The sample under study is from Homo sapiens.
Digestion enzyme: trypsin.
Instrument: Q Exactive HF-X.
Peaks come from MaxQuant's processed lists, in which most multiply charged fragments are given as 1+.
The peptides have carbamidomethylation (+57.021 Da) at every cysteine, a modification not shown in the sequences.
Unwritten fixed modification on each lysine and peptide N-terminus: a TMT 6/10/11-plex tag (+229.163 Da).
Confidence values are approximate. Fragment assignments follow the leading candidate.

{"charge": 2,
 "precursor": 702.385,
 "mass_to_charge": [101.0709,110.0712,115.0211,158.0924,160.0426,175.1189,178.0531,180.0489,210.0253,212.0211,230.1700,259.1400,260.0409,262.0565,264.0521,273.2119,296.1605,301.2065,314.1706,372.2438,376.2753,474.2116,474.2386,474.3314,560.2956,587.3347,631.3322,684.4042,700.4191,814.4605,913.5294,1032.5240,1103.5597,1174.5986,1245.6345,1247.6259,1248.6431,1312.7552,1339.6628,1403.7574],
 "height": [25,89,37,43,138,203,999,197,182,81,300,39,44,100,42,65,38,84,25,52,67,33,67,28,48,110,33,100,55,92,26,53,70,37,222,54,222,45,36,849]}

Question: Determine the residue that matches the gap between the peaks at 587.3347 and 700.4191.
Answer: The interval measures 113.0844 and matches leucine or isoleucine (L/I), residue mass 113.0841.

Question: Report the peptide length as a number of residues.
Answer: 11 residues long.

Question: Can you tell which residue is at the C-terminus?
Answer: R, arginine.

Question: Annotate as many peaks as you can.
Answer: {"y1 +R": 175.12, "y9": 1032.52, "y10 +A": 1103.56, "b1 +A": 301.21, "b2 +A": 372.24, "b4 +SQ": 587.33, "b5 +I": 700.42, "b6 +N": 814.46, "b7 +V": 913.53, "y1-17": 158.09, "y4-17": 474.21, "a1": 273.21, "p": 1403.76, "imm. Q": 101.07, "tag ion": 230.17}

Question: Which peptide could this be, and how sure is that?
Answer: {"AASQINVCGVR": "99%"}

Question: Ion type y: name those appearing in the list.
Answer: y1, y9 and y10.

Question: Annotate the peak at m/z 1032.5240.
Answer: The signal at m/z 1032.5240 corresponds to y9, namely the last 9 residues (SQINVCGVR), charge 1+.

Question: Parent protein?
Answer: KN motif and ankyrin repeat domain-containing protein 1 (KANK1, Q14678), residues 310 to 320.

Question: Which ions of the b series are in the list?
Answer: b1, b2, b4, b5, b6 and b7.